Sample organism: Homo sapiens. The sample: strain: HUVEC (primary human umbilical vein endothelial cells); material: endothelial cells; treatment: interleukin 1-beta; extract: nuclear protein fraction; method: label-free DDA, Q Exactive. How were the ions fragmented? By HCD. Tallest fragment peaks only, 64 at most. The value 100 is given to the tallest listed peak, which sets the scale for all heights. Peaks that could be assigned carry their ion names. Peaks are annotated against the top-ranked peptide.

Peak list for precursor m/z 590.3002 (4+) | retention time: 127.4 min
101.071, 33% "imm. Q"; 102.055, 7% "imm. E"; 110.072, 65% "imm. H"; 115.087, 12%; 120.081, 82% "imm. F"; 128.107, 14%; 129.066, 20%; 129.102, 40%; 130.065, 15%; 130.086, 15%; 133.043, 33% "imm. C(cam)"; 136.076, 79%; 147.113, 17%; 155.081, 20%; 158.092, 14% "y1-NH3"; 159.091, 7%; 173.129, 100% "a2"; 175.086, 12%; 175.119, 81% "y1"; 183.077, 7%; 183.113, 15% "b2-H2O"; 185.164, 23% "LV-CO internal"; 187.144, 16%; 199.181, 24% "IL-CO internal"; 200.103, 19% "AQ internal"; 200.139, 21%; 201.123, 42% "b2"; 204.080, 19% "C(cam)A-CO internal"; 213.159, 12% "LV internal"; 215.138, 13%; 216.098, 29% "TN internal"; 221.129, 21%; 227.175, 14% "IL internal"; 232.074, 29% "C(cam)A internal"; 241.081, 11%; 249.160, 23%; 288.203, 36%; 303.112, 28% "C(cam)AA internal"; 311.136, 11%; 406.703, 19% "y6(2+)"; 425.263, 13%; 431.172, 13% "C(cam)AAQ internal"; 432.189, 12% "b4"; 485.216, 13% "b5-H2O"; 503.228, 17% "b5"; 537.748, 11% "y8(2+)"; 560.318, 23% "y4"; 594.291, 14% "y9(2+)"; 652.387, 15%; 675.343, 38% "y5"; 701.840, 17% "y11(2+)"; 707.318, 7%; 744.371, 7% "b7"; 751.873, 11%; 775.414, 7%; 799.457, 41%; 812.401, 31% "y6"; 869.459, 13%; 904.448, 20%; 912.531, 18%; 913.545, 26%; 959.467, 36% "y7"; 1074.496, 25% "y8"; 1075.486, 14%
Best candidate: SIC(cam)AAQILVTNLDFHDEQKR
P(correct): 99%
Next best: none close
Modifications: carbamidomethylation on C3
Chemical formula: C101H164N30O33S
Calculated mass: 2357.1798 Da
Error: -3.4 ppm
Explained intensity: 61%
Protein match: Delta-1-pyrroline-5-carboxylate synthase (ALDH18A1, P54886)
Residues: 181-200
Organism: Homo sapiens
Precursor neutral mass: 2357.172 Da
Order not fixed by the main ion series: S1-I2, C3-A4, Q6-I7, L8-V9, T10-N11, E17-K19